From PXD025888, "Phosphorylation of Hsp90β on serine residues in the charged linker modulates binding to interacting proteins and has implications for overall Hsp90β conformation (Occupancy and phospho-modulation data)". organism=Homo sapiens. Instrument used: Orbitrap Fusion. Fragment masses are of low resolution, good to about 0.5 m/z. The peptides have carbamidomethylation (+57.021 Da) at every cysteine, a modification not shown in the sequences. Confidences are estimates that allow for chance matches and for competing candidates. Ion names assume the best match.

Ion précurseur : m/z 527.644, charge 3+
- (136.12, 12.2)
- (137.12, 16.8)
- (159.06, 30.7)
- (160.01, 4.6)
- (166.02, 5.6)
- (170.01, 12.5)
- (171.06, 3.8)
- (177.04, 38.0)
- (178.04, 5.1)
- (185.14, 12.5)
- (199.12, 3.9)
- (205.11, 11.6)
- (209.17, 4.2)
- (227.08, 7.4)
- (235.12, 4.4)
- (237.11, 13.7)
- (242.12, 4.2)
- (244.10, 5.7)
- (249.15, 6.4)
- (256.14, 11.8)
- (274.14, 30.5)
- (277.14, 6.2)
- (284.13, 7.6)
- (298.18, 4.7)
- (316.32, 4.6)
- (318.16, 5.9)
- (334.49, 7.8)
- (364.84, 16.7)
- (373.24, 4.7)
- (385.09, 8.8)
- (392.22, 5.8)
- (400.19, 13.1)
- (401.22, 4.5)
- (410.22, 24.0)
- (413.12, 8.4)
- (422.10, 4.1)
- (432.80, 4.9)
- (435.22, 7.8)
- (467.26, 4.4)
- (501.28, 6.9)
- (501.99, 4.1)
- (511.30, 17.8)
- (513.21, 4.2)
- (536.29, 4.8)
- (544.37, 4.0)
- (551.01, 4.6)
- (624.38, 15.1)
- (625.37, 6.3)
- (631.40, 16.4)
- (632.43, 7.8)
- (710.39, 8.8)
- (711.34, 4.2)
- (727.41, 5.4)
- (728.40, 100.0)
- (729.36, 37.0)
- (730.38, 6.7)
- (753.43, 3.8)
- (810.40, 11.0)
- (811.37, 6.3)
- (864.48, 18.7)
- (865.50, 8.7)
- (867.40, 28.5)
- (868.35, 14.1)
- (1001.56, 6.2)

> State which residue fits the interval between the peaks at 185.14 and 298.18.
The observed gap, 113.04, agrees with the residue mass of leucine or isoleucine (L/I), 113.08.

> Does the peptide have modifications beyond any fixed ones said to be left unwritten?
Yes (a heavy SILAC label on K7 and a heavy SILAC label on R13).

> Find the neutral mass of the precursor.
1579.910 Da, which is the difference m/z − 1.00728 multiplied by 3.

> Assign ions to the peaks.
- imm(Y), 136.12
- a2, 177.04
- y1, 185.14
- b2, 205.11
- y2, 298.18
- y5 2+, 316.32
- b3, 318.16
- y6 2+, 364.84
- y7 2+, 432.80
- y3, 435.22
- y8 2+, 501.28
- y9 2+, 551.01
- y5, 631.40
- y6, 728.40
- y6 isotope, 729.36
- y7, 864.48
- y7 isotope, 865.50
- y8, 1001.56

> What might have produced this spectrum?
GFIYVHK[Label:13C(6)15N(2)]PPVHIR[Label:13C(6)15N(4)] 0.99

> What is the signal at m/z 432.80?
Assignment for m/z 432.80: y7 2+, i.e. the last 7 residues (KPPVHIR), charge 2+.

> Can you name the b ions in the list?
b2 and b3.